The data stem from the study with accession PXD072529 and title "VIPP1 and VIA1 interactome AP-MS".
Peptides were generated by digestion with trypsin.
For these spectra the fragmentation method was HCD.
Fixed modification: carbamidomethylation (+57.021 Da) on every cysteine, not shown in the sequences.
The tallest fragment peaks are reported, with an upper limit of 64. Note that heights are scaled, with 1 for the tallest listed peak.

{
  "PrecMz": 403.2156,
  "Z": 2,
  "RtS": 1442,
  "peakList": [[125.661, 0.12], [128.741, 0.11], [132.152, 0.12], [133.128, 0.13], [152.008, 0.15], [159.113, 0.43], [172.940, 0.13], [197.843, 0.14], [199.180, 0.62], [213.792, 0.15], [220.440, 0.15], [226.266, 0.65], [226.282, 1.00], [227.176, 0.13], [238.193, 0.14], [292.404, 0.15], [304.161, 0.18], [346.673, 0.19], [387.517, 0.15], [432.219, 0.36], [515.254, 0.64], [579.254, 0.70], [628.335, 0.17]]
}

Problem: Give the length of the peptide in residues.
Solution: 7 amino acid residues.

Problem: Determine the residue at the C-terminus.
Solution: Arginine, written R.

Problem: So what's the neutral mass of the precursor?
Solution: The calculation (m/z − 1.00728) × 2 returns 804.417 Da.

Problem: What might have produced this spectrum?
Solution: IIM[Oxidation]GAER
Reliability: confident

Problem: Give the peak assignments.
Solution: y2 = 304.16, y4 = 432.22, y5 = 579.25, y6^2 = 346.67, b2 = 227.18, y5-CH4SO = 515.25, a2 = 199.18

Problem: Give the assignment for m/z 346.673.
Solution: The ion y6^2 accounts for m/z 346.673: the last 6 residues (IMGAER), charge 2+.